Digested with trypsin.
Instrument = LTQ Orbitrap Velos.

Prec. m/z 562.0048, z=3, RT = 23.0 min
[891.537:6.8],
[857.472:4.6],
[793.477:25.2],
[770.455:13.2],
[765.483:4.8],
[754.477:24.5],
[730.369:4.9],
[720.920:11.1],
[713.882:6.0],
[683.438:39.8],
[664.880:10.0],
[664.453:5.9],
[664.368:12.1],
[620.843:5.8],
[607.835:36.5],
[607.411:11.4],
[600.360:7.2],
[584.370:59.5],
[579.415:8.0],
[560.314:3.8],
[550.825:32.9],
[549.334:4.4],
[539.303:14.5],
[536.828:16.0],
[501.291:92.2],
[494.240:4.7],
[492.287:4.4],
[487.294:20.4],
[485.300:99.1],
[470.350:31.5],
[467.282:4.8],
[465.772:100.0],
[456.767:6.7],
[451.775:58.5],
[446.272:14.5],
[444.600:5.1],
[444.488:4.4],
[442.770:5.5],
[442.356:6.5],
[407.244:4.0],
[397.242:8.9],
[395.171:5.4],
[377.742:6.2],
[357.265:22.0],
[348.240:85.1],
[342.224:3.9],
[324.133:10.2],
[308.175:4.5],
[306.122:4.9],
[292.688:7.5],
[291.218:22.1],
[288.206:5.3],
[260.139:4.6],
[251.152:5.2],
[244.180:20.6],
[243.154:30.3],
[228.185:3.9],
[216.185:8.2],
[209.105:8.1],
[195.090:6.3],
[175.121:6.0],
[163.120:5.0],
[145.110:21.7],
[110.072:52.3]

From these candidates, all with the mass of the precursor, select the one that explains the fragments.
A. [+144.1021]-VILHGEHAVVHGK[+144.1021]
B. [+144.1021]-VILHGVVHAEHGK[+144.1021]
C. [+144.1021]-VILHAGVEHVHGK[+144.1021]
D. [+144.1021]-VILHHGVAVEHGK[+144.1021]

Option A. For the b and y ions, the match counts are 25 for A, 14 for B, 16 for C and 13 for D.

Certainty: almost certain
Annotated peaks: 110.072 [immonium H], 145.110 [whole tag], 195.090 [internal HG], 209.105 [internal HA], 216.185 [a1], 243.154 [y3^2], 244.180 [b1], 251.152 [internal LH], 291.218 [y1], 292.688 [y4^2], 306.122 [internal HGE-H2O], 308.175 [internal LHG], 324.133 [internal HGE], 342.224 [y5^2], 348.240 [y2], 357.265 [b2], 377.742 [y6^2], 395.171 [internal GEHA], 397.242 [b6^2], 407.244 [internal HAVV], 442.356 [a3], 446.272 [y7^2], 456.767 [b7-H2O^2], 465.772 [b7^2], 467.282 [y3-H2O], 470.350 [b3], 485.300 [y3], 492.287 [b8-H2O^2], 501.291 [b8^2], 539.303 [y9^2], 550.825 [b9^2], 579.415 [a4], 584.370 [y4], 600.360 [b10^2], 607.411 [b4], 607.835 [y10^2], 683.438 [y5], 720.920 [y12^2], 754.477 [y6], 765.483 [a6], 793.477 [b6], 891.537 [y7]